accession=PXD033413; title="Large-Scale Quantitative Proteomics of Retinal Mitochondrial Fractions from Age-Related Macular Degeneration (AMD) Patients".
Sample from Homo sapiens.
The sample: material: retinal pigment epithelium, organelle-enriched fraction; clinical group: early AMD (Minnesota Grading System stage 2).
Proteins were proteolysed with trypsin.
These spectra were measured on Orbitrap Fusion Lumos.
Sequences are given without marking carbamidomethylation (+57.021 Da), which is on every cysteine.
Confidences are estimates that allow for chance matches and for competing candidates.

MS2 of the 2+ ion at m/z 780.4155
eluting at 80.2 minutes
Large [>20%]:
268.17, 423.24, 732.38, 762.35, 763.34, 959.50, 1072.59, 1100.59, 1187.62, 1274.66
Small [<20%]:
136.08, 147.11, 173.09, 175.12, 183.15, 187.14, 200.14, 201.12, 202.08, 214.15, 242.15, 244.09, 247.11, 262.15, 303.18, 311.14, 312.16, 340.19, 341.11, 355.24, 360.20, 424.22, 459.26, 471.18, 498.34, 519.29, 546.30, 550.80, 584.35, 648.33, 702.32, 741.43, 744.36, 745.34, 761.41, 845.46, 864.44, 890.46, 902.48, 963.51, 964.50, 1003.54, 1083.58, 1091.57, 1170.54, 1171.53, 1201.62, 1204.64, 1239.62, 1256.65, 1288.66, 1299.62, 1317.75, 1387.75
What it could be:
1) ATISSPLELEGTVSR	99%
Calculated mass: 1558.8203 Da | Error: -2.4 ppm | Cleavages seen: 11 of 14 | Protein: BLOC-1-related complex subunit 6 (BORCS6, Q96GS4) | Location: 195-209 | Neutral mass: 1558.816 Da
Peak identities:
  1100.59 y10
  1274.66 y12
  1187.62 y11
  268.17 b3-H2O
  761.41 y7
  175.12 y1
  890.46 y8
  519.29 y5
  648.33 y6
  1003.54 y9
  550.80 y10^2
  173.09 b2
  1387.75 y13
  1083.58 y10-NH3
  340.19 internal-PLE
  1256.65 y12-H2O
  262.15 y2